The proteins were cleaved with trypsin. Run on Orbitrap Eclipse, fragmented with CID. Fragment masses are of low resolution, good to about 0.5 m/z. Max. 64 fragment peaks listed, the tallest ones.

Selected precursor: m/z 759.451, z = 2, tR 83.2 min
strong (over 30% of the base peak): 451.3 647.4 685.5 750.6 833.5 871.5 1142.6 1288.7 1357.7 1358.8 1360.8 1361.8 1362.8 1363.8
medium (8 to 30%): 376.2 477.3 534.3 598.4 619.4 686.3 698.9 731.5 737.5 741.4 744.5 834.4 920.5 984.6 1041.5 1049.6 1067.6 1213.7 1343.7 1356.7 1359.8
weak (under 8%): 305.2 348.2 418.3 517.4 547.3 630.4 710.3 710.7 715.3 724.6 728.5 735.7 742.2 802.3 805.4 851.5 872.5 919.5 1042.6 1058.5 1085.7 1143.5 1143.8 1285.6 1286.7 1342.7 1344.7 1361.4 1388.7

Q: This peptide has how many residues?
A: It contains 8 residues.

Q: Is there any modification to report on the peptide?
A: Yes, the peptide has a TMTpro tag on the N-terminus and a TMTpro tag on K8.

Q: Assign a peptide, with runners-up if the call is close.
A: (tmtpro)-ATGLWSFK(tmtpro) (confident)

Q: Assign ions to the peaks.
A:
y3	685.5
y7	1142.6
y4	871.5
prec-18^2	750.6
b5	833.5
b4	647.4
y1	451.3
y6	1041.5
b1	376.2
b6	920.5
y2	598.4
b7-18	1049.6
b2	477.3
b7	1067.6
a4	619.4
b5 isotope	834.4
y3 isotope	686.3
y5	984.6
b3	534.3
a5	805.4
y4 isotope	872.5
a1	348.2
y6 isotope	1042.6
y7 isotope	1143.5
b4-17	630.4

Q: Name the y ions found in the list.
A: y1, y2, y3, y4, y5, y6 and y7.